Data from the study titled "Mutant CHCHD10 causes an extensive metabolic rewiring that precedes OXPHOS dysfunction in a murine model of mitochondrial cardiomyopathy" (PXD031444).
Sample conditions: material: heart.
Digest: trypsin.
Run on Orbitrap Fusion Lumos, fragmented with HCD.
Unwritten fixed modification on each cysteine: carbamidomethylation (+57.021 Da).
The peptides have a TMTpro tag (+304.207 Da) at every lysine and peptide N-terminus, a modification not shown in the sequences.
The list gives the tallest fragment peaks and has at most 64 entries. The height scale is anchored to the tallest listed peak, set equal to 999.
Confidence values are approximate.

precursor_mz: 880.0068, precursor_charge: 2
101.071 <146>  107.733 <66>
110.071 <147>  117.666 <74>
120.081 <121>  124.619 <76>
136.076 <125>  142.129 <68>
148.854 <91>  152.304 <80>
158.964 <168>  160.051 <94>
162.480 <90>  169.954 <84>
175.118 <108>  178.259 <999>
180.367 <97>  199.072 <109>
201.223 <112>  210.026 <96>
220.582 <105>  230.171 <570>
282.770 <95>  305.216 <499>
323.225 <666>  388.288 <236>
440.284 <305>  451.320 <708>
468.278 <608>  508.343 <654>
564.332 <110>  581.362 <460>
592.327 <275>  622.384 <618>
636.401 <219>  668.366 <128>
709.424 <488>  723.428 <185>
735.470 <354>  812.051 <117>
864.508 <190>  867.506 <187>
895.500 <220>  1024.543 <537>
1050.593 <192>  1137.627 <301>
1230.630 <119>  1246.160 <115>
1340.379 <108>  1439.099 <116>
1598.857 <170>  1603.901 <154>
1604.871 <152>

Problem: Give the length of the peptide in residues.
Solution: 9 amino acid residues.

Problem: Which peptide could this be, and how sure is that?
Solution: YLQWEIGNK
Assignment confidence: 98%

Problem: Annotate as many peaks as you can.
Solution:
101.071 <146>[imm Q]  107.733 <66>[?]
110.071 <147>[?]  117.666 <74>[?]
120.081 <121>[?]  124.619 <76>[?]
136.076 <125>[imm Y]  142.129 <68>[?]
148.854 <91>[?]  152.304 <80>[?]
158.964 <168>[?]  160.051 <94>[?]
162.480 <90>[?]  169.954 <84>[?]
175.118 <108>[?]  178.259 <999>[?]
180.367 <97>[?]  199.072 <109>[?]
201.223 <112>[?]  210.026 <96>[?]
220.582 <105>[?]  230.171 <570>[?]
282.770 <95>[?]  305.216 <499>[cleaved tag]
323.225 <666>[?]  388.288 <236>[?]
440.284 <305>[a1]  451.320 <708>[y1]
468.278 <608>[b1]  508.343 <654>[?]
564.332 <110>[?]  581.362 <460>[b2]
592.327 <275>[?]  622.384 <618>[y3]
636.401 <219>[?]  668.366 <128>[?]
709.424 <488>[b3]  723.428 <185>[?]
735.470 <354>[y4]  812.051 <117>[?]
864.508 <190>[y5]  867.506 <187>[a4]
895.500 <220>[b4]  1024.543 <537>[b5]
1050.593 <192>[y6]  1137.627 <301>[b6]
1230.630 <119>[?]  1246.160 <115>[?]
1340.379 <108>[?]  1439.099 <116>[?]
1598.857 <170>[?]  1603.901 <154>[?]
1604.871 <152>[?]